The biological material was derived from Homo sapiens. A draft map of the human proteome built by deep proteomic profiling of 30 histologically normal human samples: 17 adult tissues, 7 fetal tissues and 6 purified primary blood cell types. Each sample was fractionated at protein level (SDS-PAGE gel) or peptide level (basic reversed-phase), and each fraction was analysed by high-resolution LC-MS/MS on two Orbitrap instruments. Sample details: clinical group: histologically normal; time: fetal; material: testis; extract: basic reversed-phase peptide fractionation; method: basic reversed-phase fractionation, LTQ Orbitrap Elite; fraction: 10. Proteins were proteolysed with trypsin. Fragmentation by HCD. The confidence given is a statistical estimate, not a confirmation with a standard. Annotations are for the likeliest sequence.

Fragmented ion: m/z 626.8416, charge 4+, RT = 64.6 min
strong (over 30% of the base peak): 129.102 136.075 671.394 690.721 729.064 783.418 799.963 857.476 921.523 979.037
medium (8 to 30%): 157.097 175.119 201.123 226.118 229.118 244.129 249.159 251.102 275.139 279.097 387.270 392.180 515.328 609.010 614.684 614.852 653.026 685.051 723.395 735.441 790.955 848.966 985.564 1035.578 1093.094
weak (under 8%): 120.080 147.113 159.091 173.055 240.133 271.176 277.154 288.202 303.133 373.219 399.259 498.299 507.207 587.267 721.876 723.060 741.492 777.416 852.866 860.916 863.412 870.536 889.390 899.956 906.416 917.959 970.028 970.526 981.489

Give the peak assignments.
175.12: y1, 288.20: y2, 387.27: y3, 515.33: y4, 741.49: y6, 870.54: y7, 985.56: y8, 614.85: y10(2+), 671.39: y11(2+), 735.44: y12(2+), 799.96: y13(2+), 857.48: y14(2+), 921.52: y15(2+), 614.68: y15(3+), 979.04: y16(2+), 653.03: y16(3+), 1035.58: y17(2+), 690.72: y17(3+), 1093.09: y18(2+), 729.06: y18(3+), 783.42: y19(3+), 157.10: b1, 906.42: b7, 777.42: b19(3+), 271.18: y2-NH3, 498.30: y4-NH3, 790.96: y13-H2O(2+), 848.97: y14-NH3(2+), 970.03: y16-H2O(2+), 970.53: y16-NH3(2+), 889.39: b7-NH3, 129.10: a1, 201.12: int. IS, 229.12: int. DL, 244.13: int. DK, 251.10: int. YD-CO, 279.10: int. YD, 392.18: int. YDL, 507.21: int. YDLD, 136.08: Imm-Y

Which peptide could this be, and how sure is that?
(carb)-LYDLDKDEKISRDELLQVLR
Confidence in the match: 99%

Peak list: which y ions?
y1, y2, y3, y4, y6, y7, y8, y10, y11, y12, y13, y14, y15, y16, y17, y18 and y19.

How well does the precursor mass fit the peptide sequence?
The computed m/z is 626.8393; the error is therefore +3.6 ppm.